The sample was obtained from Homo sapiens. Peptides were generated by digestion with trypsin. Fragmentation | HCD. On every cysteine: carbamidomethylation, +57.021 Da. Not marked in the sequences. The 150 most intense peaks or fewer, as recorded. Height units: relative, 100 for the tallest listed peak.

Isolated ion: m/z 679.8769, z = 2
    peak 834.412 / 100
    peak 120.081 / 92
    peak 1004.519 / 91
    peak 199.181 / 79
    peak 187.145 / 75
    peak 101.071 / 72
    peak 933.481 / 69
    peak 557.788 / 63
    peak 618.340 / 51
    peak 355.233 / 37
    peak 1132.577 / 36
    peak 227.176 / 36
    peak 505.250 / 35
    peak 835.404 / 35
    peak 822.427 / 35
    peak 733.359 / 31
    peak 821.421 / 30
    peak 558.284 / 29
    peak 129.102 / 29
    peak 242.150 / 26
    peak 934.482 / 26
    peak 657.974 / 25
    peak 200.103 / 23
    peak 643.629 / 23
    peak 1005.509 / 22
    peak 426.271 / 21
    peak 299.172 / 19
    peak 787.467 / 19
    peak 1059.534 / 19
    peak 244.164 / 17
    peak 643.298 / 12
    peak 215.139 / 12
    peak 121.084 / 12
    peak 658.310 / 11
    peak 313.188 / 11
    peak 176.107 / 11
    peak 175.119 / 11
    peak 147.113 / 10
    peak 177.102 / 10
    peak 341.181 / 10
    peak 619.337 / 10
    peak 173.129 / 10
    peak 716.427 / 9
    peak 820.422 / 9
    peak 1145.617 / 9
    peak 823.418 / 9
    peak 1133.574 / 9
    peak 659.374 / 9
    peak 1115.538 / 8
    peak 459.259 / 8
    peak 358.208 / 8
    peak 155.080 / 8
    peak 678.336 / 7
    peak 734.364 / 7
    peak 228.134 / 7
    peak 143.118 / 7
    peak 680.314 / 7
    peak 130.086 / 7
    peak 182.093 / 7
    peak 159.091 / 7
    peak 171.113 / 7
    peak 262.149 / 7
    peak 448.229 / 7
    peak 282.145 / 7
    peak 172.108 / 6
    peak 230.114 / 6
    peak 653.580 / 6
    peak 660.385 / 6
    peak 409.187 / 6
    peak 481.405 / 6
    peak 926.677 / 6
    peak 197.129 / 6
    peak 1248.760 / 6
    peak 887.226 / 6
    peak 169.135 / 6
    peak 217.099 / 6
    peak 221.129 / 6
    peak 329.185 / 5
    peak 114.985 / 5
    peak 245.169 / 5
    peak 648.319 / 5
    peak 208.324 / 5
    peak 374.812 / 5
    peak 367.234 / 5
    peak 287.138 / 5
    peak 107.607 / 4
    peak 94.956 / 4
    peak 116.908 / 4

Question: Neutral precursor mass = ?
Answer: 1357.739 Da, from (m/z − 1.00728) × 2.

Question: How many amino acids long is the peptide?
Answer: 12 residues.

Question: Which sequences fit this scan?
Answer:
  LLQAVTDLGWSR (firm, 99%)

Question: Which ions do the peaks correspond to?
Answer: 175.119 [y1+]; 262.149 [y2+]; 448.229 [y3+]; 505.250 [y4+]; 618.340 [y5+]; 733.359 [y6+]; 834.412 [y7+]; 933.481 [y8+]; 1004.519 [y9+]; 1132.577 [y10+]; 227.176 [b2+]; 355.233 [b3+]; 426.271 [b4+]; 1115.538 [y10-NH3+]; 557.788 [y10-H2O++]; 199.181 [a2+]; 143.118 [internal AV-CO]; 171.113 [internal AV]; 172.108 [internal QA-CO]; 200.103 [internal QA]; 242.150 [internal LQ]; 299.172 [internal QAV]; 313.188 [internal LQA]; 101.071 [Q immonium]; 159.091 [W immonium]; 734.364 [y6+ isotope]; 934.482 [y8+ isotope]; 1133.574 [y10+ isotope]

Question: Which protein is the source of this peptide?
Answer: Probable ATP-dependent RNA helicase DDX56 (DDX56, Q9NY93), residues 18 to 29.

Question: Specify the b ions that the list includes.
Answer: b2, b3 and b4.